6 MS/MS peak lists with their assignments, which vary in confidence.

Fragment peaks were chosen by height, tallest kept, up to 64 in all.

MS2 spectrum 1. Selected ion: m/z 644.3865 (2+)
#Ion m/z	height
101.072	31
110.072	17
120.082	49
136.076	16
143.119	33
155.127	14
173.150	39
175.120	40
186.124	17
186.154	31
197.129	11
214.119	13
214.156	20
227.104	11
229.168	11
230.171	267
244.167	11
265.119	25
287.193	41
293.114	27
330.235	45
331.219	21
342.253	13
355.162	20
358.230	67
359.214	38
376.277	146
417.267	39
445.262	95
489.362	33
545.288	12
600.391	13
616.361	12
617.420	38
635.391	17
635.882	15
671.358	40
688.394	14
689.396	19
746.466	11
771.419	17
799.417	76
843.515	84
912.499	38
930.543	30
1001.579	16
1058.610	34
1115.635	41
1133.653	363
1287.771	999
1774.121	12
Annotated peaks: 376.277 = y1 +K[TMT6plex] | 489.362 = y2 +I | 617.420 = y3 +Q | 746.466 = y4 +E | 843.515 = y5 +P | 930.543 = y6 +S | 1001.579 = y7 +A | 287.193 = b1 +[TMT6plex]-G | 358.230 = b2 +A | 445.262 = b3 +S | 671.358 = b5 +PE | 799.417 = b6 +Q | 912.499 = b7 +I | 600.391 = y3-NH3 | 330.235 = a2 | 417.267 = a3 | 771.419 = a6 | 1287.771 = precursor | 355.162 = internal PEQ | 101.072 = Imm-Q | 230.171 = cleaved tag
Peptide call: [TMT6plex]-GASPEQIK[TMT6plex]
Probability: 0.99
Mods: a TMT 6/10/11-plex tag on the N-terminus and a TMT 6/10/11-plex tag on K8
Formula: C51[13C]8H100N12[15N]2O17
Bonds covered: 7 of 7
Measured neutral mass: 1286.758 Da
Residues whose order the peaks leave open: none

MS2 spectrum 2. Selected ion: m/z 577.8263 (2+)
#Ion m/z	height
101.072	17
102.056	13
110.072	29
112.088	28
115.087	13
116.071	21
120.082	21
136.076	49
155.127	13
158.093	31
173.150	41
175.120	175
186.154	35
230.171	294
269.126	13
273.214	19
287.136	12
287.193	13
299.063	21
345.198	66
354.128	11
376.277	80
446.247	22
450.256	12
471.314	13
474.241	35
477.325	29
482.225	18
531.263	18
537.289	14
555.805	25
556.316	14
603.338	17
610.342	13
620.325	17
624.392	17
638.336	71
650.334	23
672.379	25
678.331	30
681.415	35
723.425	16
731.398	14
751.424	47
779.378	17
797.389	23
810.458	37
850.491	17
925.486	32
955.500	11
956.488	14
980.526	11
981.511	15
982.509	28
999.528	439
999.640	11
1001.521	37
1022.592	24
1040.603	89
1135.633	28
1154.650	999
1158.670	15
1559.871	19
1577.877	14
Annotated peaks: 175.120 = y1 +R | 287.193 = b1 +[TMT6plex]-G | 450.256 = b2 +Y | 537.289 = b3 +S | 638.336 = b4 +T | 751.424 = b5 +I | 850.491 = b6 +V | 158.093 = y1-NH3 | 287.136 = y2-NH3 | 620.325 = b4-H2O | 610.342 = a4 | 723.425 = a5 | 102.056 = Imm-E | 112.088 = Imm-R-NH3 | 136.076 = Imm-Y | 230.171 = cleaved tag
Peptide call: [TMT6plex]-GYSTIVER via the M+1 peak
Probability: 0.90
Mods: a TMT 6/10/11-plex tag on the N-terminus
Formula: C48[13C]4H85N12[15N]O16
Bonds covered: 7 of 7
Measured neutral mass: 1153.638 Da (M+1 peak)
Residues whose order the peaks leave open: none

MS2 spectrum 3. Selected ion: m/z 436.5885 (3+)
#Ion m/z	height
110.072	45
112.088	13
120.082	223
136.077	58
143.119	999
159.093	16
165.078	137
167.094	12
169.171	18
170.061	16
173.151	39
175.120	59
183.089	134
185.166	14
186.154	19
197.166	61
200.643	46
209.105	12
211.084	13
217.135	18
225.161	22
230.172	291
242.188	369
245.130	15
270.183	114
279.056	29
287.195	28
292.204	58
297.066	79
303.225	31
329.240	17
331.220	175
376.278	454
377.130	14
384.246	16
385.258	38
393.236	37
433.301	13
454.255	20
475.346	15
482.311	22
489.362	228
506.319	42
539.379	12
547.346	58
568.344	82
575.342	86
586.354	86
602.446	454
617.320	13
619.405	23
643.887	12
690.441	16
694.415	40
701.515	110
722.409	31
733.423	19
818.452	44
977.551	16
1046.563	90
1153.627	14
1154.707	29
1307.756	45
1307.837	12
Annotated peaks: 175.120 = y1 +R | 454.255 = y4 +AHA | 617.320 = y5 +Y | 393.236 = b1 +[TMT6plex]-Y | 506.319 = b2 +I | 619.405 = b3 +L | 690.441 = b4 +A | 110.072 = Imm-H | 112.088 = Imm-R-NH3 | 136.077 = Imm-Y | 230.172 = cleaved tag
Peptide call: [TMT6plex]-YILAYAHAR via the M+1 peak
Probability: 0.70
Measured neutral mass: 1306.744 Da (M+1 peak)

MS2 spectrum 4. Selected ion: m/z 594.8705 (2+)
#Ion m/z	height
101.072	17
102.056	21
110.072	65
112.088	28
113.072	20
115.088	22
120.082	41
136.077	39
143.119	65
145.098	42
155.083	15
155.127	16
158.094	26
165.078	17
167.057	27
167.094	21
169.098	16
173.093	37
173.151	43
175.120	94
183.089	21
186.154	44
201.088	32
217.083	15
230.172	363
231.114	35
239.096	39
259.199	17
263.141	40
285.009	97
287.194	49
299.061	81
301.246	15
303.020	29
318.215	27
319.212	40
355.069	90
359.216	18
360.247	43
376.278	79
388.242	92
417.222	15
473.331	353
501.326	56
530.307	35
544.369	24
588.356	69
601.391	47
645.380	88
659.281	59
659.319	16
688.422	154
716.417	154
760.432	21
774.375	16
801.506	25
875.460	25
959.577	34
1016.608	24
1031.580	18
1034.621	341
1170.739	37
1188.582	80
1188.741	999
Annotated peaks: 376.278 = y1 +K[TMT6plex] | 473.331 = y2 +P | 544.369 = y3 +A | 601.391 = y4 +G | 688.422 = y5 +S | 801.506 = y6 +L | 287.194 = b1 +[TMT6plex]-G | 388.242 = b2 +T | 501.326 = b3 +L | 588.356 = b4 +S | 645.380 = b5 +G | 716.417 = b6 +A | 259.199 = a1 | 360.247 = a2 | 1188.741 = precursor | 230.172 = cleaved tag
Peptide call: [TMT6plex]-GTLSGAPK[TMT6plex]
Probability: 0.99
Mods: a TMT 6/10/11-plex tag on the N-terminus and a TMT 6/10/11-plex tag on K8
Formula: C47[13C]8H95N11[15N]2O15
Bonds covered: 7 of 7
Measured neutral mass: 1187.726 Da
Residues whose order the peaks leave open: none

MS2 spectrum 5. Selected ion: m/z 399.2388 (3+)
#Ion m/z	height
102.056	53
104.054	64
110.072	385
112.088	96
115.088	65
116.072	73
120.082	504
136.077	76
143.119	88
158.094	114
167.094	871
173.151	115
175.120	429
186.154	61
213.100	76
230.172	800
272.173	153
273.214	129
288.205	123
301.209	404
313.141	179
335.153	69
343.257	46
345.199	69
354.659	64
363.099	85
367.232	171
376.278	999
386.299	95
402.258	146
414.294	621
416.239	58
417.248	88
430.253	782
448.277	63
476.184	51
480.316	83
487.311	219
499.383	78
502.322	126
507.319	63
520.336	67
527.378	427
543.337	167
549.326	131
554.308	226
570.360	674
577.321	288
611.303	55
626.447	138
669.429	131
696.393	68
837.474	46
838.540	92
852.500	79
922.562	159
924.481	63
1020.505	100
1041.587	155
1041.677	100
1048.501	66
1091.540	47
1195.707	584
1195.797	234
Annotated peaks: 175.120 = y1 +R | 288.205 = y2 +L | 417.248 = y3 +E | 554.308 = y4 +H | 301.209 = b1 +[TMT6plex]-A | 430.253 = b2 +E | 543.337 = b3 +L | 158.094 = y1-NH3 | 273.214 = a1 | 402.258 = a2 | 1195.707 = precursor | 102.056 = Imm-E | 110.072 = Imm-H | 112.088 = Imm-R-NH3 | 230.172 = cleaved tag
Peptide call: [TMT6plex]-AELVHELR
Probability: 0.99
Mods: a TMT 6/10/11-plex tag on the N-terminus
Formula: C50[13C]4H91N14[15N]O15
Bonds covered: 7 of 7
Measured neutral mass: 1194.695 Da
Residues whose order the peaks leave open: none

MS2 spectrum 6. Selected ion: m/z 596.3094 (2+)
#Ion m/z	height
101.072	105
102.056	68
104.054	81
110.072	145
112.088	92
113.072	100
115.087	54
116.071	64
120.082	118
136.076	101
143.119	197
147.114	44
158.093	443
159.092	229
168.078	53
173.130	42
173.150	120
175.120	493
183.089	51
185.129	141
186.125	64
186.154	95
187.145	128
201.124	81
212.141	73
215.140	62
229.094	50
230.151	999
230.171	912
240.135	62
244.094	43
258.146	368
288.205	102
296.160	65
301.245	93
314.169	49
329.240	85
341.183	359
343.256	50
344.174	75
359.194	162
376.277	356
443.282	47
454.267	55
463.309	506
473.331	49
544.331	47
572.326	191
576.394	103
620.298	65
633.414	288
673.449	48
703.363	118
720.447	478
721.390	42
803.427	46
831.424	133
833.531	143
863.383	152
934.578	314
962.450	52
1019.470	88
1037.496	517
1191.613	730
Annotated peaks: 175.120 = y1 +R | 620.298 = y4 +MQW | 863.383 = y7 +GGE | 329.240 = b1 +[TMT6plex]-V | 443.282 = b3 +GG | 572.326 = b4 +E | 703.363 = b5 +M | 831.424 = b6 +Q | 158.093 = y1-NH3 | 344.174 = y2-NH3 | 301.245 = a1 | 544.331 = a4 | 803.427 = a6 | 1191.613 = precursor | 101.072 = Imm-Q | 102.056 = Imm-E | 104.054 = Imm-M | 112.088 = Imm-R-NH3 | 159.092 = Imm-W | 230.171 = cleaved tag
Peptide call: [TMT6plex]-VGGEMQWR
Probability: 0.99
Mods: a TMT 6/10/11-plex tag on the N-terminus
Formula: C49[13C]4H83N14[15N]O14S
Bonds covered: 6 of 7
Measured neutral mass: 1190.604 Da
Residues whose order the peaks leave open: none

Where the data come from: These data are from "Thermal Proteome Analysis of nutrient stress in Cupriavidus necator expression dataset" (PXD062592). The sample is from Cupriavidus necator H16. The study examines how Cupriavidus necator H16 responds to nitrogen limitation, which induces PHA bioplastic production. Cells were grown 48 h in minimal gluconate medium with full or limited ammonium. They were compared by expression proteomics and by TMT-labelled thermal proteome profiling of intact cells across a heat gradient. Cleaved with trypsin. Measurements were performed with Q Exactive as the instrument. Fragments with a clear isotope pattern were recalculated as singly charged ions.